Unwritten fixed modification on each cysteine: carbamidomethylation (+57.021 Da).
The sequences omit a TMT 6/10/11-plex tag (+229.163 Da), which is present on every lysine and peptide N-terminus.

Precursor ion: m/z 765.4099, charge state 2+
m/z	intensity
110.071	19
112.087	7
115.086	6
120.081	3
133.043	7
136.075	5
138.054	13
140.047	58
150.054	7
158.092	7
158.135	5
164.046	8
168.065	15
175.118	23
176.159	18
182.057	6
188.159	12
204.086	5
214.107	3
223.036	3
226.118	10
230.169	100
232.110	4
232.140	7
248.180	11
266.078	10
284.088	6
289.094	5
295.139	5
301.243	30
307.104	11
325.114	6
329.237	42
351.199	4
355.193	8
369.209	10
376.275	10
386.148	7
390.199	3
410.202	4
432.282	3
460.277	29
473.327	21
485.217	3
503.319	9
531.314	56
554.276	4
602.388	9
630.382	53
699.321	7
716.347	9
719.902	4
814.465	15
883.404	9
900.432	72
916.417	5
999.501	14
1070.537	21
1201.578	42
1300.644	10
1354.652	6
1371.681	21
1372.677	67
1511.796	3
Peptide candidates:
* VMAVPSPQCVGR (99%)
Mods: only the fixed ones | Molecular formula: C62[13C]4H113N18[15N]O18S2 | Theoretical neutral mass: 1528.8057 Da | Share of listed intensity explained: 60% | Bond coverage: 7 of 11 | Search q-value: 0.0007 | Source protein: NTF2 domain-containing protein (NEMVEDRAFT_v1g38704, A7RFQ7) | Position in protein: 2-13 | Precursor neutral mass: 1528.805 Da
Assignments: {"175.118": "y1", "232.140": "y2", "716.347": "y6", "900.432": "y8", "999.501": "y9", "1070.537": "y10", "1201.578": "y11", "329.237": "b1", "460.277": "b2", "531.314": "b3", "630.382": "b4", "814.465": "b6", "158.092": "y1-NH3", "699.321": "y6-NH3", "883.404": "y8-NH3", "301.243": "a1", "432.282": "a2", "503.319": "a3", "602.388": "a4", "226.118": "int PQ", "289.094": "int QC", "355.193": "int AVPS", "386.148": "int PQC", "410.202": "int PSPQ", "485.217": "int PQCV", "112.087": "Imm-R-NH3", "133.043": "Imm-C(cam)", "230.169": "cleaved tag"}

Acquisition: The material is from Nematostella vectensis. The sample: material: decellularized mesoglea (extracellular matrix). The proteins were cleaved with trypsin. Acquisition was done on Q Exactive.